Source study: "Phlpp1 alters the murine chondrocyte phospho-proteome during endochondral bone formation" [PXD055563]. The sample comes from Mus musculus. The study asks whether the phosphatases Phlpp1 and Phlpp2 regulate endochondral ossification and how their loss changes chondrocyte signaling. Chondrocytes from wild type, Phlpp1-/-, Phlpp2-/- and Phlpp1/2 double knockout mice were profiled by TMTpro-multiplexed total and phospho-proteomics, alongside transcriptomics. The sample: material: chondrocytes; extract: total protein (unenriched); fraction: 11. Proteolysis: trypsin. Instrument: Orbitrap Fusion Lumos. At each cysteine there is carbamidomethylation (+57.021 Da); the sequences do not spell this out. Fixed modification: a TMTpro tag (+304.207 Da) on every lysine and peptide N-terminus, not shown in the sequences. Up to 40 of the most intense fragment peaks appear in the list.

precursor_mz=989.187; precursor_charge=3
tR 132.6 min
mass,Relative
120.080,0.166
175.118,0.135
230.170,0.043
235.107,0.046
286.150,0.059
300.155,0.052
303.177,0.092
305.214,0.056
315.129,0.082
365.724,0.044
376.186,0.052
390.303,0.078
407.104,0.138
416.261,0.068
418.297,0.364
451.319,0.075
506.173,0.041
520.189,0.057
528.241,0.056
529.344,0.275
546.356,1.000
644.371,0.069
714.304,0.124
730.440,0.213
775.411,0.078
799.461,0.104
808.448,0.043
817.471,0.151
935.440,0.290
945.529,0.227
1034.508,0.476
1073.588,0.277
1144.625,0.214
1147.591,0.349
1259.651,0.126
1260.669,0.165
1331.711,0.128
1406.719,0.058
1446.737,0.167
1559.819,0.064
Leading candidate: IQPSSQQADFLDALIVCMDLIQR
Chance of being right: 0.99
Could also be: nothing close
Elemental formula: C123[13C]7H214N32[15N]2O40S2
Theoretical neutral mass: 2964.5374 Da
Intensity explained: 94%
Bond coverage: 21 of 22
Protein match: X-ray repair cross-complementing protein 5 (Xrcc5, P27641)
Protein positions: 98-120
Observed mass: 2964.539 Da
Order not shown by the fragments: P3-S4
Fragment annotation:
- 120.080: immonium F
- 175.118: y1
- 286.150: y2-17
- 300.155: internal LDA
- 303.177: y2
- 305.214: cleaved tag
- 315.129: internal QAD
- 376.186: internal DFL
- 390.303: a1
- 407.104: internal CMD
- 416.261: y3
- 418.297: b1
- 506.173: internal VCMD
- 520.189: internal CMDL
- 528.241: internal PSSQQ
- 529.344: y4
- 546.356: b2
- 644.371: y5
- 730.440: b4
- 775.411: y6
- 799.461: b5-18
- 817.471: b5
- 935.440: y7
- 945.529: b6
- 1034.508: y8
- 1073.588: b7
- 1144.625: b8
- 1147.591: y9
- 1259.651: b9
- 1260.669: y10
- 1331.711: y11
- 1406.719: b10
- 1446.737: y12
- 1559.819: y13